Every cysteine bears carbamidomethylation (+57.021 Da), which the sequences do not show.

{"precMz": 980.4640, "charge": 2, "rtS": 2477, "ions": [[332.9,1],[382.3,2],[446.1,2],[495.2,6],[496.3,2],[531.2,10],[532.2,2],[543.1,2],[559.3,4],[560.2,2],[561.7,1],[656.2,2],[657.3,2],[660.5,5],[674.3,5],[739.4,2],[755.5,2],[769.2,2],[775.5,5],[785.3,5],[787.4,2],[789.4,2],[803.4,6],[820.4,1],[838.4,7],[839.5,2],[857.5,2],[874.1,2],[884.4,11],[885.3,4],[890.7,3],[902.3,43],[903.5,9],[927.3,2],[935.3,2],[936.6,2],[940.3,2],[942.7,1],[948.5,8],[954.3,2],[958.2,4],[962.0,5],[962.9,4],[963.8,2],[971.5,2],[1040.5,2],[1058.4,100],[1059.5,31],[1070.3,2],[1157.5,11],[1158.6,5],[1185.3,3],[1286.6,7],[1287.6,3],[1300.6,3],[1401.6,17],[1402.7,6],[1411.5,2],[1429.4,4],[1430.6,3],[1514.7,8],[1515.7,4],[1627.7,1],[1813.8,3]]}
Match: M[Oxidation]GGALLDEVPADDEPSSLK
Confidence: near certain
Competing matches: -
Formula: C82H134N20O33S
Calculated mass: 1958.9143 Da
Precursor error: -0.4 ppm
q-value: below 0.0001
Precursor neutral mass: 1958.913 Da
Order taken from the database: M1-L5, P10-D13, P15-L18
Fragment matches: 531.2 = y5+, 660.5 = y6+ +E, 1058.4 = y10+, 1157.5 = y11+ +V, 1286.6 = y12+ +E, 1401.6 = y13+ +D, 1514.7 = y14+ +L, 559.3 = b6+, 674.3 = b7+ +D, 803.4 = b8+ +E, 902.3 = b9+ +V, 1300.6 = b13+, 1429.4 = b14+ +E, 1813.8 = b18+, 1040.5 = y10-H2O+, 656.2 = b7-H2O+, 785.3 = b8-H2O+, 884.4 = b9-H2O+, 1411.5 = b14-H2O+, 532.2 = y5+ iso1, 885.3 = b9-H2O+ iso1, 903.5 = b9+ iso1, 1059.5 = y10+ iso1, 1158.6 = y11+ iso1, 1287.6 = y12+ iso1, 1402.7 = y13+ iso1, 1515.7 = y14+ iso1

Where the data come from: The sample originates from Verticillium longisporum. Experimental condition: strain: Vl43; material: culture supernatant (exoproteome); medium: simulated xylem medium; time: 4 days in test medium after 4 days pre-culture. The sample was digested using trypsin. MS instrument: LTQ Orbitrap Velos | fragmentation: CID. Fragment m/z values are accurate only to about 0.5.